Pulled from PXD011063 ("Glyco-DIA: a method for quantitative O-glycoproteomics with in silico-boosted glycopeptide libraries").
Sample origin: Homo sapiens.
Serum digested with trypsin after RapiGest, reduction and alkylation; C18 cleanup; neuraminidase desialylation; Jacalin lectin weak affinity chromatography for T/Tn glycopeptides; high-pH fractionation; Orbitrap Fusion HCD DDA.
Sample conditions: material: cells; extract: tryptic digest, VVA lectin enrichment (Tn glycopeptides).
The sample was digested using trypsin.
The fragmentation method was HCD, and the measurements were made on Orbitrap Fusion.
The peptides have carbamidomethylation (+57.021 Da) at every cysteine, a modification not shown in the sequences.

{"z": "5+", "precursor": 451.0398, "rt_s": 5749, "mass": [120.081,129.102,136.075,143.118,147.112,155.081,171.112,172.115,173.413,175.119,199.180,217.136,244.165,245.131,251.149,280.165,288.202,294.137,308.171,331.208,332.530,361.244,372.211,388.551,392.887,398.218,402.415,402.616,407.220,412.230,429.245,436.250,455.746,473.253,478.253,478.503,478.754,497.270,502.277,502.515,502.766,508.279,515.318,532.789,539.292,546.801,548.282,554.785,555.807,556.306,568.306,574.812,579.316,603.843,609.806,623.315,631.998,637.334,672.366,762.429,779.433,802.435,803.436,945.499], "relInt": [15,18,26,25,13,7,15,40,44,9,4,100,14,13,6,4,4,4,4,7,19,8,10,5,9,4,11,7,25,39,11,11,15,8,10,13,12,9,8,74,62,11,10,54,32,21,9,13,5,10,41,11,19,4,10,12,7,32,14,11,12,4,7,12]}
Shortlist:
- MIPPGIHFLHYSSVDKANPK (confidence 99%)
Modifications: none
Calculated mass: 2250.1619 Da
Share of listed intensity explained: 31%
Bond coverage: 11 of 19
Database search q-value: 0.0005
Protein match: Protein AAR2 homolog (AAR2, Q9Y312)
Order not fixed by the main ion series: M1-I2, P4-I6, H7-L9, S12-V14, D15-K16
Identified fragments: 120.08 Imm-F | 129.10 y1-H2O | 136.08 Imm-Y | 147.11 y1 | 217.14 a2 | 244.17 y2 | 245.13 b2 | 308.17 GIH internal | 398.22 IHF internal | 429.25 y4 | 473.25 y9++ | 478.25 b5-H2O | 502.28 PPGIH internal | 548.28 y14+++ | 554.79 y10++ | 623.32 y11++ | 632.00 b17+++ | 637.33 y17+++ | 672.37 y6 | 945.50 y9